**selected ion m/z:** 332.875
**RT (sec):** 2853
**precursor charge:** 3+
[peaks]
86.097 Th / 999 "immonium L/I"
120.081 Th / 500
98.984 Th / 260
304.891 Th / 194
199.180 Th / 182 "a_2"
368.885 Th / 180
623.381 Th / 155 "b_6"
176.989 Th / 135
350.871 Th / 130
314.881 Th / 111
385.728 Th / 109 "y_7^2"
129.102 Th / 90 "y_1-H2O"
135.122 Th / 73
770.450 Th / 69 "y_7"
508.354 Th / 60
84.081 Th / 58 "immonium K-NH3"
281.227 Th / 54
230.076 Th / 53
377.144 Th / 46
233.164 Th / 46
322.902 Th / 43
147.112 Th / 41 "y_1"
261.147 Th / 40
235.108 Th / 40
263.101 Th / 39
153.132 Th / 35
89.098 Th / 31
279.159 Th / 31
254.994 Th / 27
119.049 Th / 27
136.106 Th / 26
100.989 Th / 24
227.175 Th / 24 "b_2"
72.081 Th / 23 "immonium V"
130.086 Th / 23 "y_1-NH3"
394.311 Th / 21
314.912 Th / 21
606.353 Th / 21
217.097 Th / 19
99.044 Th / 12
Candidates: {"ILEAVPQVK": "35%", "IIFYSLIK": "5%"}
The fragments do not clearly separate these candidates.
Measured neutral mass: 995.603 Da

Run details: The sample under study is from Mus musculus. Conditions of this sample: medium: heavy lysine (13C6-lysine) diet. enzyme=trypsin. How were the spectra acquired? On Q Exactive, using HCD.